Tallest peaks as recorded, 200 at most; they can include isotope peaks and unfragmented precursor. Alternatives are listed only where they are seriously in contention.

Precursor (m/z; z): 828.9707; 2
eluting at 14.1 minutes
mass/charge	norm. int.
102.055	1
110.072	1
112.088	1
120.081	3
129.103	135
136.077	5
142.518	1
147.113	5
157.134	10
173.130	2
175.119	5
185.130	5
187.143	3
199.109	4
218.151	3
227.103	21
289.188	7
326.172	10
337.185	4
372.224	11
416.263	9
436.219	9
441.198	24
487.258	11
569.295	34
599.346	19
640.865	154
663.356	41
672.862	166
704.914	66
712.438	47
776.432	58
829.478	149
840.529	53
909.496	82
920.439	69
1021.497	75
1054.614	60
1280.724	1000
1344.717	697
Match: ALKPEVDKLNIM(ox)AAK, probability 60%
Fragment ions:
1280.724	y12-CH4SO
1344.717	y12
672.862	y12++
640.865	y12-CH4SO++
129.103	y1-H2O
776.432	y7
840.529	y8-CH4SO
712.438	y7-CH4SO
663.356	y6
569.295	int(PEVDK)
441.198	int(PEVD)
372.224	y4-CH4SO
326.172	int(PEV)
157.134	a2
436.219	y4
289.188	y3
147.113	y1
185.130	b2
218.151	y2
102.055	Imm-E

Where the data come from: The proteins underwent trypsin digestion.